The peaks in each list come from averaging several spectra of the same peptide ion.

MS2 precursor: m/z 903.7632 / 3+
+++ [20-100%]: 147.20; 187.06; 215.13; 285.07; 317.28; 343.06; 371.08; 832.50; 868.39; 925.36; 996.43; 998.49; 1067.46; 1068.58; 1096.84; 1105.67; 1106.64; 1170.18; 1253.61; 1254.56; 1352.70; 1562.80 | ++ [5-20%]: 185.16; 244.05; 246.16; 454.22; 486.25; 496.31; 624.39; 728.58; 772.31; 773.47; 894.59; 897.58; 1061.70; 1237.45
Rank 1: GVDVESESDAGTPLVWAAGHGNQDAVK
Estimated probability: 99%
Modifications: none | Molecular formula: C115H177N33O43 | Explained intensity: 64%
Labelled peaks:
  147.20 y1
  244.05 a3
  246.16 y2
  317.28 y3
  371.08 b4
  728.58 b15++
  832.50 y16++
  868.39 y8
  925.36 y9
  996.43 y10
  1067.46 y11
  1068.58 y11 isotope
  1105.67 y22++
  1170.18 y23++
  1253.61 y12
  1254.56 y12 isotope
  1352.70 y13
  1562.80 y15

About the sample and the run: The origin of the sample is Zea mays. Tandem mass spectra were obtained by HCD. Fragments were measured at unit resolution, so match them within 0.5 m/z.